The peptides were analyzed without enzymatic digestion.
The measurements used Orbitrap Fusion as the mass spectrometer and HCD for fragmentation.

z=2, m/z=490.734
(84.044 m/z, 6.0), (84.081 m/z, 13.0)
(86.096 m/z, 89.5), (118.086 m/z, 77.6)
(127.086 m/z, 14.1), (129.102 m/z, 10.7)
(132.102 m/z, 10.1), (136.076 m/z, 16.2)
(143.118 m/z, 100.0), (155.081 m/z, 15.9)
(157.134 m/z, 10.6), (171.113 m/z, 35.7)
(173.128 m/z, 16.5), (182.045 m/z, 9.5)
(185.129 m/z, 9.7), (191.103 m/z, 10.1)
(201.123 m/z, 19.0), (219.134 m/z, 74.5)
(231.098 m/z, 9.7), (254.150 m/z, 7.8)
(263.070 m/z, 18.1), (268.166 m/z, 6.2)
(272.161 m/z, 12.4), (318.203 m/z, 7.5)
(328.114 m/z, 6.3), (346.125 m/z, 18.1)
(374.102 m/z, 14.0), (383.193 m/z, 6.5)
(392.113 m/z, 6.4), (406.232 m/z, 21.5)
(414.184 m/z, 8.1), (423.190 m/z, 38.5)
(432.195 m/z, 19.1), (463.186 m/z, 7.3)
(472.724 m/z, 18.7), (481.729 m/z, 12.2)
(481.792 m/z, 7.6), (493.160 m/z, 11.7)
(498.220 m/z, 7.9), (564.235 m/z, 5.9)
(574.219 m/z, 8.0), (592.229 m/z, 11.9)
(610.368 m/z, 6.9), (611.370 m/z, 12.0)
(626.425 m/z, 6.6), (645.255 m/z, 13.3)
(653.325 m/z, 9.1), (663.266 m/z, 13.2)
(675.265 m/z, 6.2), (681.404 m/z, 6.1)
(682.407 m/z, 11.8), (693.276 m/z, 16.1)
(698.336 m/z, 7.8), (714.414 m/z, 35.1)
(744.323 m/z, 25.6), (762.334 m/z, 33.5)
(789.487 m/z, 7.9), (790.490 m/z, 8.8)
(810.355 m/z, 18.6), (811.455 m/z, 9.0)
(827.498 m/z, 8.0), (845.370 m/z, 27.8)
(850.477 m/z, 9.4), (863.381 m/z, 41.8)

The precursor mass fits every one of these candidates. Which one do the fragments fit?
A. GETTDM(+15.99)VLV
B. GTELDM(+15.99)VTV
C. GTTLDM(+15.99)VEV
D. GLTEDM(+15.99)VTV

Chosen: D (GLTEDM(+15.99)VTV). Matching the b and y ions to the spectrum gives 2 for A, 6 for B, 2 for C and 9 for D.

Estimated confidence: secure
Ion assignments: y1 (118.086) | y2 (219.134) | y3 (318.203) | y7 (810.355) | b2 (171.113) | b3 (272.161) | b6 (663.266) | b7 (762.334) | b8 (863.381) | y2-H2O (201.123) | b3-H2O (254.150) | b4-H2O (383.193) | b5-H2O (498.220) | b6-H2O (645.255) | b7-CH4SO (698.336) | b7-H2O (744.323) | b8-H2O (845.370) | a2 (143.118) | precursor-H2O^2+ (481.729) | internal TE (231.098) | internal DM(+15.99) (263.070) | internal TED-H2O (328.114) | internal TED (346.125) | internal EDM(+15.99)-H2O (374.102) | internal EDM(+15.99) (392.113) | internal DM(+15.99)VT (463.186) | internal TEDM(+15.99) (493.160) | imm E-H2O (84.044) | imm L/I (86.096)